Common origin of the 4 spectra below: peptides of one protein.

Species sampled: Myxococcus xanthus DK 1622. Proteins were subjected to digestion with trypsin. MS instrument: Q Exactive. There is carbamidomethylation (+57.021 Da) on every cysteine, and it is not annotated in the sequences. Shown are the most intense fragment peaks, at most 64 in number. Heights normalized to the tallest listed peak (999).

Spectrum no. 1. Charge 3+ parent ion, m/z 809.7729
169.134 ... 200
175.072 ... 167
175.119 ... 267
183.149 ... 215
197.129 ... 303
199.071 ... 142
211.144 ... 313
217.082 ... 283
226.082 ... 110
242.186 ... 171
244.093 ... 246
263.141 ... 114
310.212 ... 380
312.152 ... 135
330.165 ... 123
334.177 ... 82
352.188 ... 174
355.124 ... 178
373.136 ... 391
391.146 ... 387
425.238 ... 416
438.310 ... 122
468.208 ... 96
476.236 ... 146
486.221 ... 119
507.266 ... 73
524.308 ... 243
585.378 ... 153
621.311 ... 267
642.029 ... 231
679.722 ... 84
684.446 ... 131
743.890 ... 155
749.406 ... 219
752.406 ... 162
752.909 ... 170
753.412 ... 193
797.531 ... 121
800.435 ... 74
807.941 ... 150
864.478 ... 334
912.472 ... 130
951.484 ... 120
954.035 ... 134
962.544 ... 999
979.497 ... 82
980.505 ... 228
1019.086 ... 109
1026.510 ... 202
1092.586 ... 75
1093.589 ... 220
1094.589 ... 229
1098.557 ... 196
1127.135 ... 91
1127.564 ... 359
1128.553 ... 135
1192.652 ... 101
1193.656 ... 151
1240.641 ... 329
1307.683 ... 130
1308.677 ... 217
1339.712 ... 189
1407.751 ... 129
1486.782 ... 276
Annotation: y1 +R at 175.119, y4 +FNA at 507.266, y5 +N at 621.311, y6 +K at 749.406, y7 +Y at 912.472, y8 +N at 1026.510, y9 +T at 1127.564, y10 +L at 1240.641, y11 +V at 1339.712, y12 +F at 1486.782, y12++ at 743.890, y13++ +K at 807.941, y14++ +L at 864.478, y16++ +PV at 962.544, y17++ +L at 1019.086, b2 +SS at 175.072, b4 +SE at 391.146, y16-NH3++ at 954.035, b3-H2O at 244.093, b4-H2O at 373.136, b5-H2O at 486.221, int PV-CO at 169.134, int LP-CO at 183.149, int PV at 197.129, int SE-H2O at 199.071, int LP at 211.144, int SE at 217.082, int LK at 242.186, int LPV at 310.212, int SEL at 330.165, int PVLK at 438.310, int PVLKF at 585.378, int PVLKFV at 684.446
Possible peptides:
1) SSSELPVLKFVLTNYKNFNAR [0.99]

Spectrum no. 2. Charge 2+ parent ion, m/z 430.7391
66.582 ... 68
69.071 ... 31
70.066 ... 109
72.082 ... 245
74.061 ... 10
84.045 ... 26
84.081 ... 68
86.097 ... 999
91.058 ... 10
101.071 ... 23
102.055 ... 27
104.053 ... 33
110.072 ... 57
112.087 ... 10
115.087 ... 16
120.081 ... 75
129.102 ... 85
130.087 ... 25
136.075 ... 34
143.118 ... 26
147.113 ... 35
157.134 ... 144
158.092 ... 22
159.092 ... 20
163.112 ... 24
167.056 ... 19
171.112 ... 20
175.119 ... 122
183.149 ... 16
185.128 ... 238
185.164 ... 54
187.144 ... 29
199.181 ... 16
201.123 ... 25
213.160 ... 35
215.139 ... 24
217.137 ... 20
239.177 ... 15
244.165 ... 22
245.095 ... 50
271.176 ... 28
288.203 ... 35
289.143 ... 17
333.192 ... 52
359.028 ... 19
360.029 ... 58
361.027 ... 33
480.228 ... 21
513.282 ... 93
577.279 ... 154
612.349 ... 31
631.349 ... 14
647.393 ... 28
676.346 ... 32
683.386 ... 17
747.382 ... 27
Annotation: y1 +K at 147.113, y2 +W at 333.192, y3 +M[+15.9949] at 480.228, y4 +P at 577.279, y4++ at 289.143, y5 +V at 676.346, y6 +A at 747.382, b2 +IA at 185.128, y1-H2O at 129.102, y1-NH3 at 130.087, y4-CH4SO at 513.282, y5-CH4SO at 612.349, y6-CH4SO at 683.386, a2 at 157.134, int AV-CO at 143.118, int AV at 171.112, int PM[+15.9949] at 245.095, P immonium at 70.066, V immonium at 72.082, K-NH3 immonium at 84.081, L/I immonium at 86.097, M immonium at 104.053, W immonium at 159.092
Possible peptides:
1) IAVPM[+15.9949]WK [0.99]

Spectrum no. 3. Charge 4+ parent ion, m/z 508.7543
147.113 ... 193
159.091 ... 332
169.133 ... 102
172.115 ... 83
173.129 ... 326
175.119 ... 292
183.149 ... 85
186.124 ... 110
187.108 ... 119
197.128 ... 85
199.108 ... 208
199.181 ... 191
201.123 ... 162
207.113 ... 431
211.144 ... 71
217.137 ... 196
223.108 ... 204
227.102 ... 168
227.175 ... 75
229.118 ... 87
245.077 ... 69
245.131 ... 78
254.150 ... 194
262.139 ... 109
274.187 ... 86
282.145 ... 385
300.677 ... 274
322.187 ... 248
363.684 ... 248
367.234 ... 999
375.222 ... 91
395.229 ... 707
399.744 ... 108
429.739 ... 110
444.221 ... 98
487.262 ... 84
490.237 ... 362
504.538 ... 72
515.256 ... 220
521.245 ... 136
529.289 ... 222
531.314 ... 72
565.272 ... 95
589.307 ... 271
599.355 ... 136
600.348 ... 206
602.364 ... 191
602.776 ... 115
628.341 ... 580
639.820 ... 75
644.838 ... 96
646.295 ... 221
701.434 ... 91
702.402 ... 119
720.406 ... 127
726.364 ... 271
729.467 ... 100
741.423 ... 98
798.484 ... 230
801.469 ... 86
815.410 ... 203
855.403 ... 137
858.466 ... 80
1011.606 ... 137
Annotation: y1 +R at 175.119, y5 at 490.237, y6 +V at 589.307, y7 +H at 726.364, y7++ at 363.684, y8 +E at 855.403, y9++ +W at 521.245, y10++ +Y at 602.776, y11++ +S at 646.295, b4 at 444.221, b5 +A at 515.256, b6 +L at 628.341, b7 +L at 741.423, b14++ at 815.410, b9-H2O++ at 487.262, a6 at 600.348, W immonium at 159.091
Possible peptides:
1) ATRDALLSYWEHVSNGGR [0.99]
Probable second peptide in the scan: KLFLNLPVADLKR, 3+, precursor 509.65. Ions: y5 at 602.364, y6 at 701.434, b6 at 729.467, y7 at 798.484

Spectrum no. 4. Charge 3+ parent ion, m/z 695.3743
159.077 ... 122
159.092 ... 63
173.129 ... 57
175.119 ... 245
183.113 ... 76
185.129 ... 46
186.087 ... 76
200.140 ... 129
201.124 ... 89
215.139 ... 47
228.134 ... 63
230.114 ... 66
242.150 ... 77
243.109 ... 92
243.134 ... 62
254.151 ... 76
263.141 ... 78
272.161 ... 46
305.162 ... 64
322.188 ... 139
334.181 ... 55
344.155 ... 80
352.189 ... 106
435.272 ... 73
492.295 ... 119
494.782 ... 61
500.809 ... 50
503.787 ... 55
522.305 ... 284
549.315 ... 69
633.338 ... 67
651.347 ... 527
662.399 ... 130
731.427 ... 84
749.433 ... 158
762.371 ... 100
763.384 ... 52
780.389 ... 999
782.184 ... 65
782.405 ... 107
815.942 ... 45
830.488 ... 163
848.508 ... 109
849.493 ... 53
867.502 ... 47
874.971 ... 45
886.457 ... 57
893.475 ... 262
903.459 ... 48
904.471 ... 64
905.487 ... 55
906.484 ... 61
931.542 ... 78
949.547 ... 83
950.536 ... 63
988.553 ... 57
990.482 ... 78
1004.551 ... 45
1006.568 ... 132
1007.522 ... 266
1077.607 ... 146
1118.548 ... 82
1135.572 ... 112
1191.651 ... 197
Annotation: y1 +R at 175.119, y2 +F at 322.188, y3 +L at 435.272, y4 +S at 522.305, y5 +E at 651.347, y6 +E at 780.389, y7 +I at 893.475, y8 +N at 1007.522, y10 +GA at 1135.572, b3 +AGL at 242.150, b5 +IH at 492.295, b6 +G at 549.315, b7 +L at 662.399, b8 +S at 749.433, b9 +V at 848.508, b10 +T at 949.547, b11 +G at 1006.568, b11++ at 503.787, b12 +A at 1077.607, b13 +N at 1191.651, y2-NH3 at 305.162, y5-H2O at 633.338, y8-NH3 at 990.482, y10-NH3 at 1118.548, b8-H2O at 731.427, b9-H2O at 830.488, b10-H2O at 931.542, b11-H2O at 988.553, b11-H2O++ at 494.782, int TG at 159.077, int LS-CO at 173.129, int LS-H2O at 183.113, int AN at 186.087, int NI-CO at 200.140, int LS at 201.124, int IE-CO at 215.139, int NI at 228.134, int TGA at 230.114, int GAN at 243.109, int IE at 243.134, int TGAN at 344.155
Possible peptides:
1) AGLIHGLSVTGANIEESLFR [0.99]

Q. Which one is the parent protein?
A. Deoxyhypusine synthase family protein (MXAN_1678, Q1DBP3).

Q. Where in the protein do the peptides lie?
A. SSSELPVLKFVLTNYKNFNAR (2-22), ATRDALLSYWEHVSNGGR (23-40), AGLIHGLSVTGANIEESLFR (64-83), IAVPMWK (132-138).

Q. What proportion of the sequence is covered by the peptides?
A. 66 of the 340 residues, or 19%.